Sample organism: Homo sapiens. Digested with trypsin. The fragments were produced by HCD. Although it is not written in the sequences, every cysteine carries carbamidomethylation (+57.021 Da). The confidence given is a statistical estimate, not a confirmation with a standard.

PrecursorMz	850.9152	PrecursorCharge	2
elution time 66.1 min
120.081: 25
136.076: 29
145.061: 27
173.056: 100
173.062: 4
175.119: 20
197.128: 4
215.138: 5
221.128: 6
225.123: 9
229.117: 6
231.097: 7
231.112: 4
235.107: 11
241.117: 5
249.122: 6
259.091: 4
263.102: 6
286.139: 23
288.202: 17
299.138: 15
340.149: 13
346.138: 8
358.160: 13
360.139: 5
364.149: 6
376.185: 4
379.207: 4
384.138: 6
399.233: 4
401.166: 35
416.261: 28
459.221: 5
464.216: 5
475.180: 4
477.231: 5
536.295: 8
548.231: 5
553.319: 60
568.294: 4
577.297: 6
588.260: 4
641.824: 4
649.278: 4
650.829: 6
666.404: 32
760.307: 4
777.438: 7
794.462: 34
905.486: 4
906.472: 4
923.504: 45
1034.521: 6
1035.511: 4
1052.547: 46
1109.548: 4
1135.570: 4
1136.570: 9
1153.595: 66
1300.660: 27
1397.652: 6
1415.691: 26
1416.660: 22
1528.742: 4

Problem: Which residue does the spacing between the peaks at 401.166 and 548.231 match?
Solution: The residue matching the gap of 147.065 is phenylalanine (F), residue mass 147.068.

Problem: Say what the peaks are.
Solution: y1 at 175.119 | y2 at 288.202 | y3 at 416.261 | y4 at 553.319 | y5 at 666.404 | y6 at 794.462 | y7 at 923.504 | y8 at 1052.547 | y9 at 1153.595 | y9++ at 577.297 | y10 at 1300.660 | y10++ at 650.829 | y11 at 1415.691 | b1 at 173.056 | b2 at 286.139 | b3 at 401.166 | b4 at 548.231 | b5 at 649.278 | y3-NH3 at 399.233 | y4-NH3 at 536.295 | y6-NH3 at 777.438 | y7-H2O at 905.486 | y7-NH3 at 906.472 | y8-NH3 at 1035.511 | y9-NH3 at 1136.570 | y9-H2O++ at 568.294 | y10-H2O++ at 641.824 | b6-H2O at 760.307 | a1 at 145.061 | internal FT-CO at 221.128 | internal LD at 229.117 | internal TE at 231.097 | internal FT-H2O at 231.112 | internal DF-CO at 235.107 | internal FT at 249.122 | internal EE at 259.091 | internal DF at 263.102 | internal DFT-H2O at 346.138 | internal TEE at 360.139 | internal DFT at 364.149 | internal LDF at 376.185 | internal QIH at 379.207 | internal LDFT at 477.231 | immonium F at 120.081

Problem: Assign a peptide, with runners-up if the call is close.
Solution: [Carbamyl]-ELDFTEEQIHQIR
Conf.: almost certain
Alternative assignments: -

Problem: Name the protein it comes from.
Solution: Ankyrin-2 (ANK2, Q01484), residues 3590 to 3602.

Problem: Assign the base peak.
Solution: Identity of m/z 173.056: b1 - the first residue (E), charge 1+.